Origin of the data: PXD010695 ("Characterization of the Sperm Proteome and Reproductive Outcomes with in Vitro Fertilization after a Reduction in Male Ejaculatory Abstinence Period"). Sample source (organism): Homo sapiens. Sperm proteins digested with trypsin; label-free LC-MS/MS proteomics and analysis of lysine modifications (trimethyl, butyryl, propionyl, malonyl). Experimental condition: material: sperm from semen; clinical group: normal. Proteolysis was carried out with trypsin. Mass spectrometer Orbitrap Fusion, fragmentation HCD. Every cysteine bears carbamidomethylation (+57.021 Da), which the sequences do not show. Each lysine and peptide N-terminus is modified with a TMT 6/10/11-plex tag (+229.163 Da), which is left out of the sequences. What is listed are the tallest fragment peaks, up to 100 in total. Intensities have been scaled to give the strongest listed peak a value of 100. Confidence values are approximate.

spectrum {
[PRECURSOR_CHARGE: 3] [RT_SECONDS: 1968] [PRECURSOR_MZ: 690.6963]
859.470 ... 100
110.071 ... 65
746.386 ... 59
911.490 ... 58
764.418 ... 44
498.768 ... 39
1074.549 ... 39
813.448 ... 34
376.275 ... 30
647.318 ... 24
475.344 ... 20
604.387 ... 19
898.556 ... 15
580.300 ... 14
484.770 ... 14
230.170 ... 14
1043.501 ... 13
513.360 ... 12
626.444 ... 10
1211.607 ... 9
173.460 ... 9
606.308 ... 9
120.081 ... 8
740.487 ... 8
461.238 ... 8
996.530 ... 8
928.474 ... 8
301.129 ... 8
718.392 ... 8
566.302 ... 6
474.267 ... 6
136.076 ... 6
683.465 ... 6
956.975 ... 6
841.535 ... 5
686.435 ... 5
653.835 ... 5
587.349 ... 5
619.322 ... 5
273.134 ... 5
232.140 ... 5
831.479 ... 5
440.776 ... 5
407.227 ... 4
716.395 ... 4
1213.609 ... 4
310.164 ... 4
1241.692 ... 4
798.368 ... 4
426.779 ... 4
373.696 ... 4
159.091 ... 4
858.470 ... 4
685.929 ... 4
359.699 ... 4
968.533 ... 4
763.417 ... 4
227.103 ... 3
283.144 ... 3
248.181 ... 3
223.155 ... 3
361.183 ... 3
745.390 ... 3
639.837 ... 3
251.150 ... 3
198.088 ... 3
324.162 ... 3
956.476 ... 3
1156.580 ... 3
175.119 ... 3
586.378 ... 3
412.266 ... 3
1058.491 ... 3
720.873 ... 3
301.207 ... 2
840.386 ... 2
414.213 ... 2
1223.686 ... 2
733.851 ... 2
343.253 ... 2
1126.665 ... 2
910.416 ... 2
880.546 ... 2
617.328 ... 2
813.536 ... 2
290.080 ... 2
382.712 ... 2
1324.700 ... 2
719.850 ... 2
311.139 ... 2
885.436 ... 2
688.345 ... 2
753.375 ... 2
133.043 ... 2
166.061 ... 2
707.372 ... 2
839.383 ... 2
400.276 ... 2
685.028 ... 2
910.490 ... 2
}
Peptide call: ACWVLHYFCEVK (prob. 0.99)
Elemental formula: C91[13C]8H146N20[15N]2O22S2
Calculated mass: 2069.0633 Da
Species: Homo sapiens
Order not fixed by the main ion series: none
Peak labels: 859.470 b5, 110.071 imm H, 746.386 b4, 911.490 y5, 764.418 y4, 498.768 b6^2, 1074.549 y6, 376.275 y1, 647.318 b3, 475.344 y2, 604.387 y3, 580.300 b7^2, 230.170 tag ion, 1211.607 y7, 606.308 y7^2, 120.081 imm F, 461.238 b2, 996.530 b6, 301.129 HY internal, 718.392 a4, 136.076 imm Y, 653.835 b8^2, 619.322 a3, 273.134 HY-28 internal, 831.479 a5, 798.368 b10^2, 159.091 imm W, 968.533 a6, 283.144 YF-28 internal, 223.155 LH-28 internal, 251.150 LH internal, 586.378 y3-18, 301.207 b1, 414.213 LHY internal, 733.851 b9^2, 290.080 CE internal, 382.712 y4^2, 1324.700 y8, 311.139 YF internal, 885.436 y11^2, 133.043 imm C(cam)